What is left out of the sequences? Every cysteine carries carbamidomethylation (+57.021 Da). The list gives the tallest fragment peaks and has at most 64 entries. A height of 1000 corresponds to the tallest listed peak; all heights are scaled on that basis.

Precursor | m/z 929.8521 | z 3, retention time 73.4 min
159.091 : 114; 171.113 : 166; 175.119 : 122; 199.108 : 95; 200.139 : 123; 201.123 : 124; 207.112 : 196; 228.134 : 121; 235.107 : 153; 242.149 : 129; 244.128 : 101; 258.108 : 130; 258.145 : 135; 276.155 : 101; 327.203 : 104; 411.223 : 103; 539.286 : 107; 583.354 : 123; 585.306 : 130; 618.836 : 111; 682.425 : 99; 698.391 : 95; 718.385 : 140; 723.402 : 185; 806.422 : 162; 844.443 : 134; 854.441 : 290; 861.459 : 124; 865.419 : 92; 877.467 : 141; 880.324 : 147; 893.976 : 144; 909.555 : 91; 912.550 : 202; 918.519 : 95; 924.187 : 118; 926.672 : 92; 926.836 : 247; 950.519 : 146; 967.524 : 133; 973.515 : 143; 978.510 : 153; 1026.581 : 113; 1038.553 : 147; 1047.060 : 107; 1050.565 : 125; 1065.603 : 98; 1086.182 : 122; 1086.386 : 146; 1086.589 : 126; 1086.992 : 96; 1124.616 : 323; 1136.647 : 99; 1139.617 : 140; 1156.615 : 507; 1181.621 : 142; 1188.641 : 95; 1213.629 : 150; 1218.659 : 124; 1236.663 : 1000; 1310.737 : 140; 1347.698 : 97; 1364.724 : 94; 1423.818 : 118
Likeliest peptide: GGKGGLIVNISSVAGLQPTAIMAIYSAAK - 0.90
PTMs: none; Molecular formula: C124H211N33O37S; Calculated monoisotopic mass: 2786.5364 Da; Matched intensity: 42%; From protein: Fat body protein 2 (Dmel\CG4842, Q9VV47); Position in protein: 126-154; Taxon: Drosophila melanogaster; Measured neutral mass: 2786.534 Da
Identified fragments: y_2-H2O 200.139, y_2-NH3 201.123, internal GGL 228.134, internal AGL 242.149, internal SVA 258.145, internal IVN 327.203, y_5 539.286, b_7 583.354, internal PTAIMA 585.306, y_12 2+ 618.836, b_8 682.425, y_7 723.402, y_8 854.441, b_10 909.555, precursor-NH3 3+ 924.187, y_9 967.524, y_10 1038.553, b_12-H2O 1065.603, y_11 1139.617, y_12-H2O 1218.659, y_12 1236.663, b_15 1310.737, y_13-NH3 1347.698, y_13 1364.724, b_16 1423.818

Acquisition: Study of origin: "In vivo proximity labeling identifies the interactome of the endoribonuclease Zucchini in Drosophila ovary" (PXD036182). In terms of species, the sample is from Drosophila melanogaster. Conditions of this sample: material: ovary; genotype: transgenic Zucchini-TurboID; treatment: bait: Zucchini-TurboID; extract: streptavidin-enriched biotinylated peptides. Digestion protease: trypsin. How were the spectra acquired? On Orbitrap Eclipse, using HCD.